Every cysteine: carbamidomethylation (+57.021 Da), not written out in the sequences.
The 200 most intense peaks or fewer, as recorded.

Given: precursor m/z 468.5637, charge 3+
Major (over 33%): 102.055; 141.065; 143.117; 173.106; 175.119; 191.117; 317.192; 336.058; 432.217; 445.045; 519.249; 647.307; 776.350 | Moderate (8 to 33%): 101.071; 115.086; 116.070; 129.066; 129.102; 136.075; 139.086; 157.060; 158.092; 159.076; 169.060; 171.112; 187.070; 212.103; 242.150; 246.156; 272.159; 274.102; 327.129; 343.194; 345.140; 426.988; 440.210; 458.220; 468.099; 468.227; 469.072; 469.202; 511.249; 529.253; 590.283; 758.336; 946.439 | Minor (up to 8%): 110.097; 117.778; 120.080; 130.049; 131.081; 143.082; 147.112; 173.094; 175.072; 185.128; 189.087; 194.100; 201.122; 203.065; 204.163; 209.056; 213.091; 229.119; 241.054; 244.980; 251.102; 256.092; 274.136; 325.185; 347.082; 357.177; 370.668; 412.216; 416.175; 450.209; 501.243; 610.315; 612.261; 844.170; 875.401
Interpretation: ADTGIAVEGASDAAR (0.99)
Monoisotopic mass: 1402.6688 Da; Error: +0.3 ppm; Share of listed intensity explained: 63%
Explained peaks: 647.307 is y7; 519.249 is y5; 317.192 is y3; 102.055 is imm(E); 175.119 is y1; 776.350 is y8; 143.117 is int. GI-28; 432.217 is y4; 187.070 is b2; 159.076 is a2; 758.336 is y8-18; 171.112 is int. GI; 272.159 is int. TGI; 529.253 is b6; 246.156 is y2; 158.092 is y1-17; 327.129 is b4-18; 458.220 is b5; 101.071 is int. GA-28; 511.249 is b6-18; 129.066 is int. GA; 590.283 is y6; 115.086 is int. AA-28; 274.102 is int. DTG; 946.439 is y10; 343.194 is int. TGIA; 242.150 is int. GIA; 345.140 is b4; 169.060 is b2-18; 440.210 is b5-18; 201.122 is int. VE-28; 610.315 is b7-18; 229.119 is int. VE; 143.082 is int. AA; 256.092 is int. DTG-18; 203.065 is int. SD; 875.401 is y9; 357.177 is int. AVEG; 501.243 is y5-18; 185.128 is int. IA; 175.072 is int. SD-28

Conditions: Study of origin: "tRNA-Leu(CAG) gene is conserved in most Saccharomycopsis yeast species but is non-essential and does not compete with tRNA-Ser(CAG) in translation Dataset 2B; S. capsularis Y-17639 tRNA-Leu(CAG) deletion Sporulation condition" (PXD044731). Species: Saccharomycopsis capsularis. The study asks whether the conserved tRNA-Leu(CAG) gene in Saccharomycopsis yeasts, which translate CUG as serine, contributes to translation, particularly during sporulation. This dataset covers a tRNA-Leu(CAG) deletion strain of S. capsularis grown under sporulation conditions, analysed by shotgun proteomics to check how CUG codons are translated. The digest was prepared with trypsin. The instrument in this experiment was Q Exactive. Charge deconvolution was applied to those fragments whose charge was readable.